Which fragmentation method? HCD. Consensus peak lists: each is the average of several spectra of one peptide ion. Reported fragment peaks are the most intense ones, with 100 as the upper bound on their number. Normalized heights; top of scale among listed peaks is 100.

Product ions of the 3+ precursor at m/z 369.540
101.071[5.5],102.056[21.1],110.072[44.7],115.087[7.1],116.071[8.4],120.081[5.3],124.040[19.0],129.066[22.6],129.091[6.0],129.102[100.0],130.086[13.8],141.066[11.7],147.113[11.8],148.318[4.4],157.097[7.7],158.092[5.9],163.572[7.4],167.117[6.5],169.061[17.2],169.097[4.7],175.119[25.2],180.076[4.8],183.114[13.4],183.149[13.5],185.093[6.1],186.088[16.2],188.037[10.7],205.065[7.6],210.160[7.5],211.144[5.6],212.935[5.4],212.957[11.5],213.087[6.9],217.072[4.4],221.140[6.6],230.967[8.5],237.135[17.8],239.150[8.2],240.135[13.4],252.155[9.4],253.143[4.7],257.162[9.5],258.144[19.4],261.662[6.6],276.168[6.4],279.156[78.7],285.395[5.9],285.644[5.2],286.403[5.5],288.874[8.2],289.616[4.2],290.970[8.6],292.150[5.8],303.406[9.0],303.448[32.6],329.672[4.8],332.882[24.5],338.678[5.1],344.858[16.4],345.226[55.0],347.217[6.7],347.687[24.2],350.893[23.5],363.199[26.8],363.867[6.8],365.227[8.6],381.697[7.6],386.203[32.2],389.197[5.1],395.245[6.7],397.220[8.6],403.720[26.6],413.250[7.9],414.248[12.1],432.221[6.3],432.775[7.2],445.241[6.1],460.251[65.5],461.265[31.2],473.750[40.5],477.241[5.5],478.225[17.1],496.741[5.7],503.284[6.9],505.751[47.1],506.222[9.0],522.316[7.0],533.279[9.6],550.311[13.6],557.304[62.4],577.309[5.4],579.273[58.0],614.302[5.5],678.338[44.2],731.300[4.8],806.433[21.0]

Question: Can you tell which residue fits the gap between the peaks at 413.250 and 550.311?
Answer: That is a gap of 137.061, so it matches histidine (H) (residue mass 137.059).

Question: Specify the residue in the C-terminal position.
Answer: R (arginine).

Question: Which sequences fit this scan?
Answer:
- GQKVHPN(+0.98)GIR: 0.99

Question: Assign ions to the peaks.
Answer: 101.07 immonium Q | 110.07 immonium H | 158.09 a2 | 169.06 b2-NH3 | 175.12 y1 | 186.09 b2 | 279.16 y5++ | 345.23 y3 | 347.69 y6++ | 363.87 parent-NH3+++ | 365.23 int. KVH | 381.70 b7++ | 395.25 b4-H2O | 397.22 y7++ | 413.25 b4 | 460.25 y4 | 461.27 y8++ | 522.32 a5 | 533.28 b5-NH3 | 550.31 b5 | 557.30 y5

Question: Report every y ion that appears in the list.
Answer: y1, y3, y4, y5, y6, y7 and y8.

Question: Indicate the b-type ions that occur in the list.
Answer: b2, b4, b5 and b7.

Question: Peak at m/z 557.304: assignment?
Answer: At m/z 557.304: y5, corresponding to the last 5 residues (PNGIR), charge 1+.